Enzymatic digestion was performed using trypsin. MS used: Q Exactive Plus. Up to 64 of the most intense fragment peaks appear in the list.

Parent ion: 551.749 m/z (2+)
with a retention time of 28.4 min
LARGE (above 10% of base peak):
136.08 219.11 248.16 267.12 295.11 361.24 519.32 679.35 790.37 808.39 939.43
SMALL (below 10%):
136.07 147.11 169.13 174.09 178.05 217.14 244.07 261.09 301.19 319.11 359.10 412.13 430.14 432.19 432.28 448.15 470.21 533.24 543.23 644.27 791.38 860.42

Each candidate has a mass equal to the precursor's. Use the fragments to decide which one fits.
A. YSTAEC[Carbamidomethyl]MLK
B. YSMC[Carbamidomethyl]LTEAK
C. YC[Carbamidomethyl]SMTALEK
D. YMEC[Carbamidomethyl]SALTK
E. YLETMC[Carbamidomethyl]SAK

The peptide is YMEC[Carbamidomethyl]SALTK (D). Totals of matched b and y ions: 3 for A, 3 for B, 3 for C, 10 for D and 3 for E.

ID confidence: secure
Fragment ions: [(147.11, "y1"), (248.16, "y2"), (361.24, "y3"), (432.28, "y4"), (519.32, "y5"), (679.35, "y6"), (808.39, "y7"), (939.43, "y8"), (470.21, "y8 2+"), (295.11, "b2"), (790.37, "y7-H2O"), (267.12, "a2"), (261.09, "int. ME"), (319.11, "int. C[Carbamidomethyl]SA"), (432.19, "int. C[Carbamidomethyl]SAL"), (448.15, "int. EC[Carbamidomethyl]SA"), (136.08, "imm Y")]